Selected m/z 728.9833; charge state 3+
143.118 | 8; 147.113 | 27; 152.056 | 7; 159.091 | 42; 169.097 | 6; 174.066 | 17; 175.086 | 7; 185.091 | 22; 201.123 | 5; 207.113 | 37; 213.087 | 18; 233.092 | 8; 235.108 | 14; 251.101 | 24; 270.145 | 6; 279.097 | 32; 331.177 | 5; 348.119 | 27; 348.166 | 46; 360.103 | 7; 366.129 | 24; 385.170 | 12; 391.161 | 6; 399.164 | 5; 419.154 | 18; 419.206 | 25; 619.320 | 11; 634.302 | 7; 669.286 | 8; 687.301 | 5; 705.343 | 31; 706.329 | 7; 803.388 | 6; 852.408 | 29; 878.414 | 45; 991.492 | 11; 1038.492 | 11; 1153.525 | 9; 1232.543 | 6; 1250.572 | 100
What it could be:
1) YANNDEDLPDWFADDEKK	probable
Theoretical neutral mass: 2183.9284 Da | Intensity explained: 48% | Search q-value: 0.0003 | Protein: Putative rRNA methyltransferase (CELE_H06I04.3, Q9N5N9) | Protein positions: 658-675 | Organism: Caenorhabditis elegans
Annotation: {"1250.572": "y10", "159.091": "immonium W", "207.113": "a2", "705.343": "y6", "852.408": "y7", "147.113": "y1", "185.091": "int. PD-CO", "213.087": "int. PD", "235.108": "b2", "1038.492": "y8", "1153.525": "y9", "634.302": "y5", "360.103": "int. DED", "399.164": "int. PDW"}

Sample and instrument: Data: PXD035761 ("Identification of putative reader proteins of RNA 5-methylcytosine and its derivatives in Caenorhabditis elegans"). In terms of species, the sample is from Caenorhabditis elegans. Conditions of this sample: material: whole worm lysate, RNA bait pulldown; time: gravid adult; medium: NGM plates with E. coli HB101. Enzymatic digestion was performed using trypsin. Mass spectrometer used: Q Exactive. The software merged each recognised isotope cluster into one peak at charge 1.